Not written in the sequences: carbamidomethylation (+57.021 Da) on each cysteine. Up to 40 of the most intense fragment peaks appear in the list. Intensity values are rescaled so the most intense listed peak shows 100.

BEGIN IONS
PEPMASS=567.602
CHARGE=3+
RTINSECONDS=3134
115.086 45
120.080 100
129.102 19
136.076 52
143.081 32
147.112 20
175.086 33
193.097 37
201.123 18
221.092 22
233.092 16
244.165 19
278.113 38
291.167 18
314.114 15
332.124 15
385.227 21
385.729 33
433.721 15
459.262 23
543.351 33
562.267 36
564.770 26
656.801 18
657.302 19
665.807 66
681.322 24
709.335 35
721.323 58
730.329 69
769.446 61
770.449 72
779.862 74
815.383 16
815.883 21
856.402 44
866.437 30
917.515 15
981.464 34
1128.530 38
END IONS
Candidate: AAVEW[Oxidation]FDGKDFQGSK (0.90)
Calculated monoisotopic mass: 1699.7842 Da
Intensity explained: 56%
Cleavages seen: 10 of 14
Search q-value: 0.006
Neutral mass: 1699.784 Da
Peaks accounted for: 115.086 (a2), 120.080 (imm(F)), 129.102 (y1-18), 143.081 (b2), 147.112 (y1), 291.167 (y3), 314.114 (int. EW[Oxidation]-18), 332.124 (int. EW[Oxidation]), 433.721 (y8(2+)), 564.770 (y10(2+)), 656.801 (y11-18(2+)), 657.302 (y11-18(2+) M+1), 665.807 (y11(2+)), 681.322 (y6), 721.323 (y12-18(2+)), 730.329 (y12(2+)), 779.862 (y13(2+)), 815.383 (y14(2+)), 815.883 (y14(2+) M+1), 866.437 (y8), 981.464 (y9), 1128.530 (y10)

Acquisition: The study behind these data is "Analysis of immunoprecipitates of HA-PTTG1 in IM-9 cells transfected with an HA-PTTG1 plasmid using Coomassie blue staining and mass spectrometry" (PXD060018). The sample was taken from Homo sapiens. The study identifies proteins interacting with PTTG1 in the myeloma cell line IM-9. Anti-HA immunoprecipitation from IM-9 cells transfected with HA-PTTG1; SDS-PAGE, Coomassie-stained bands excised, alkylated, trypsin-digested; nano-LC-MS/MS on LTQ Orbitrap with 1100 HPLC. Experimental condition: strain: IM-9; material: cells; genotype: overexpression of HA-PTTG1; treatment: anti-HA immunoprecipitation (bait HA-PTTG1); extract: anti-HA agarose immunoprecipitate, SDS-PAGE gel bands. The protease here was trypsin. Spectra from LTQ Orbitrap, fragmentation method HCD.